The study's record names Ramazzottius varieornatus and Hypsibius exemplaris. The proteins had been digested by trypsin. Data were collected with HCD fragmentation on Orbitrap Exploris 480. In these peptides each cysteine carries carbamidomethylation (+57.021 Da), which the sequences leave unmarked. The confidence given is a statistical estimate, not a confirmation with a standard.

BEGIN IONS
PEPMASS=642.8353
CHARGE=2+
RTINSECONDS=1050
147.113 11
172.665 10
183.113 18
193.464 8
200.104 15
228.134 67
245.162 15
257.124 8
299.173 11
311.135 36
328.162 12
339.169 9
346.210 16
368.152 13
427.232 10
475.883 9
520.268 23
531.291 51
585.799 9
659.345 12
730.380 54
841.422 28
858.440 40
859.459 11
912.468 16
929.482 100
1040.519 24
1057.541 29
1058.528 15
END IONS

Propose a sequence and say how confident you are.
GAVQAQAQGQAQK
Confidence: 0.99

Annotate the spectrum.
147.113 is y1+, 200.104 is int(QA), 228.134 is b3+, 257.124 is int(AQG), 299.173 is int(AVQ), 328.162 is int(QAQ), 339.169 is b4-NH3+, 346.210 is y3+, 427.232 is b5+, 531.291 is y5+, 659.345 is y6+, 730.380 is y7+, 841.422 is y8-NH3+, 858.440 is y8+, 912.468 is y9-NH3+, 929.482 is y9+, 1040.519 is y10-NH3+, 1057.541 is y10+